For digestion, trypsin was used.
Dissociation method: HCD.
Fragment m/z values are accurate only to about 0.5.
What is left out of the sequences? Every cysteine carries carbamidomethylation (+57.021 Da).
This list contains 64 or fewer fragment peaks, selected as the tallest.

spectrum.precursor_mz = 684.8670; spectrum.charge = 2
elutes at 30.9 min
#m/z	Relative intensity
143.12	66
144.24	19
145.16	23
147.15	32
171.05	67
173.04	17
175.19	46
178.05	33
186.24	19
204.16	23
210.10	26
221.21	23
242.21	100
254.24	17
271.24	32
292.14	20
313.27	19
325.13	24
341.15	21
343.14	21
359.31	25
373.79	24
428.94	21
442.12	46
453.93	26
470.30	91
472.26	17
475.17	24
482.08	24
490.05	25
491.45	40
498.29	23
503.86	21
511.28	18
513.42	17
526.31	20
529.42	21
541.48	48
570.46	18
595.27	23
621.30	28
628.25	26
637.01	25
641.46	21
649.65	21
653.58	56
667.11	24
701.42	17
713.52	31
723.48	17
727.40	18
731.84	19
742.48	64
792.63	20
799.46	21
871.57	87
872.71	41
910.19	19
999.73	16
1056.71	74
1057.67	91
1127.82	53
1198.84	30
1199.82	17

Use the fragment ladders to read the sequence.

The precursor is at m/z 684.8670, its charge is 2+, and its neutral mass is 1367.719 Da.

The y series goes from the C-terminus, and its starting value is water plus a proton (19.018):
y1 175.19: +156.17 = R
y(n) 470.30: +295.11 = an unresolved gap
y(n) 541.48: +71.18 = A
y(n) 628.25: +86.77 = S
y(n) 742.48: +114.23 = N
y(n) 871.57: +129.09 = E
y(n) 999.73: +128.16 = K/Q
y(n) 1056.71: +56.98 = G
y(n) 1127.82: +71.11 = A
y(n) 1198.84: +71.02 = A
The whole peptide (MH+) lies 169.89 above the last y ion, matching maybe A + V, or G + L/I; order not shown

b ladder (N-terminus first), start = proton (1.007):
b2 171.05: +170.04 = maybe A + V, or G + L/I; order not shown
b3 242.21: +71.16 = A
b4 313.27: +71.06 = A
b6 498.29: +185.02 = maybe A + N, or G + K/Q; order not shown

So far the sequence reads (170.04 Da)AAG(K/Q)ENSA(295.11 Da)R, with masses in place of the unread parts.

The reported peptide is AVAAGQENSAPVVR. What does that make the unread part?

170.04: AV, 170.106 by calculation
295.11: PVV, 295.190 by calculation
Whole peptide: calculated 1367.716 Da, measured 1367.719.

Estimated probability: 99%
Peak assignments: a_2 = 143.12, b_2 = 171.05, y_1 = 175.19, b_3 = 242.21, b_4 = 313.27, y_4 = 470.30, b_6 = 498.29, y_5 = 541.48, y_6 = 628.25, y_13²⁺ = 649.65, b_8-H2O = 723.48, y_7 = 742.48, y_8 = 871.57, y_8 iso1 = 872.71, y_9 = 999.73, y_10 = 1056.71, y_11 = 1127.82, y_12 = 1198.84, y_12 iso1 = 1199.82